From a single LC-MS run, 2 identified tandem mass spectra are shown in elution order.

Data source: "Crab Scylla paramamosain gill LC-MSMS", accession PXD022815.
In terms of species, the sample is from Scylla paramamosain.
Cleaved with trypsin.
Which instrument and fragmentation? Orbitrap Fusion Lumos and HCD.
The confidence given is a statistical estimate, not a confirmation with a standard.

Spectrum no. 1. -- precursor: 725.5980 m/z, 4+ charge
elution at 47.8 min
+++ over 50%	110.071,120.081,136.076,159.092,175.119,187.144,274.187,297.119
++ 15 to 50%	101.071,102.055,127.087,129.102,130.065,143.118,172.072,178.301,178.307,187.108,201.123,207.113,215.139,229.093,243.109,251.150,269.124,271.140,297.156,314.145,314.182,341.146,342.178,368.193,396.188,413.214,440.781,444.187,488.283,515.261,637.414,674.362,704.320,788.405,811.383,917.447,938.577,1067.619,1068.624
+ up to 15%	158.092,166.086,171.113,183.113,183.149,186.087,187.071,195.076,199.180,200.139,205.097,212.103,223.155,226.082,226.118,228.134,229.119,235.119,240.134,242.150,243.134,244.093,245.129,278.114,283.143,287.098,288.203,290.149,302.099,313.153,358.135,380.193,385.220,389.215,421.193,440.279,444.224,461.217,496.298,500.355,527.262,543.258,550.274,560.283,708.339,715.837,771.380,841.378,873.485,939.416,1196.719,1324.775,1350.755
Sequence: GNGLTLM(ox)HVHDGTFQENIENWVDVR isolated at M+2 0.90
Species: Scylla paramamosain
Peak identities: y1 (175.119), y2 (274.187), y3 (389.215), y4 (488.283), y5 (674.362), y6 (788.405), y7 (917.447), b2 (172.072), b3 (229.093), b4 (342.178), y1-NH3 (158.092), y6-NH3 (771.380), a4 (314.182), IENW internal (543.258), immonium Q (101.071), immonium E (102.055), immonium H (110.071), immonium F (120.081), immonium W (159.092)

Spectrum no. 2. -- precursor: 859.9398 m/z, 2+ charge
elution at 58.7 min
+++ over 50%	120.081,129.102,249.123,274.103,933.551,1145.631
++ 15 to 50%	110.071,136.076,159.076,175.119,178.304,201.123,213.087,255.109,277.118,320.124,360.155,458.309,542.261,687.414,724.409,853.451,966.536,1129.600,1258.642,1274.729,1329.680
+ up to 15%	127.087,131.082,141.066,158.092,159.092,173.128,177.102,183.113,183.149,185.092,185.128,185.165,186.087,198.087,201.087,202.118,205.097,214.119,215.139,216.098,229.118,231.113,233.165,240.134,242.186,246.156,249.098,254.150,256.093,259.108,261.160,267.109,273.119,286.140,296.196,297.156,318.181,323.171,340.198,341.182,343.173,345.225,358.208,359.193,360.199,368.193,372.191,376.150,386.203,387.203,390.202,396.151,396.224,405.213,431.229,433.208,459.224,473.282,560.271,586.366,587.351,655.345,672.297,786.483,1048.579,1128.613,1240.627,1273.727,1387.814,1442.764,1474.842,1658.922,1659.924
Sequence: EFLAEYLEHELGIR 0.99
Precursor error: -1.4 ppm; Species: Scylla paramamosain; Termini: one end was not made by the enzyme
Peak identities: y1 (175.119), y3 (345.225), y4 (458.309), y5 (587.351), y6 (724.409), y7 (853.451), y8 (966.536), y9 (1129.600), y10 (1258.642), y11 (1329.680), y12 (1442.764), b2 (277.118), b3 (390.202), y1-NH3 (158.092), y10-H2O (1240.627), b2-H2O (259.108), b3-H2O (372.191), a2 (249.123), EHE internal (396.151), immonium H (110.071), immonium F (120.081), immonium Y (136.076)